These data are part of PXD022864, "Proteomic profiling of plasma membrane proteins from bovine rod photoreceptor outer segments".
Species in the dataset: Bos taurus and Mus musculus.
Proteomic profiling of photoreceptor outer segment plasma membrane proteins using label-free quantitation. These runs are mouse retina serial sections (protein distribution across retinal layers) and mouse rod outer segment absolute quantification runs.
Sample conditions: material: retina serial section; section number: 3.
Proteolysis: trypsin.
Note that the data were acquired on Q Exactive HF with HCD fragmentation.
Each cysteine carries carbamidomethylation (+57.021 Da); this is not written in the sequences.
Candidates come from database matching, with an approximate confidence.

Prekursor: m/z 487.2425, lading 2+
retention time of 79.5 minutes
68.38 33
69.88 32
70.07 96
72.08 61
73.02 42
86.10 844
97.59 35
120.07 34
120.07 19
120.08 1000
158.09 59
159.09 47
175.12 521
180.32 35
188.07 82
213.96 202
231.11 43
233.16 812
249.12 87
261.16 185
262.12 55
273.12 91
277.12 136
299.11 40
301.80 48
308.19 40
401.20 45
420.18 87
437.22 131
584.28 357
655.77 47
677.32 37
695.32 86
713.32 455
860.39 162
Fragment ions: L/I immonium (86.10), F immonium (120.08), y1-NH3+ (158.09), y1+ (175.12), a2+ (233.16), int. FE-CO (249.12), b2+ (261.16), y2-NH3+ (273.12), int. FE (277.12), y3-NH3+ (420.18), y3+ (437.22), y4+ (584.28), y5-H2O+ (695.32), y5+ (713.32), y6+ (860.39)
Peptide candidates: {"LFEFFDR": 0.99}
PTMs: none
Elemental formula: C48H64N10O12
Monoisotopic mass: 972.4705 Da
Cleavages seen: 5 of 6
Stretches of unproven order: F5-D6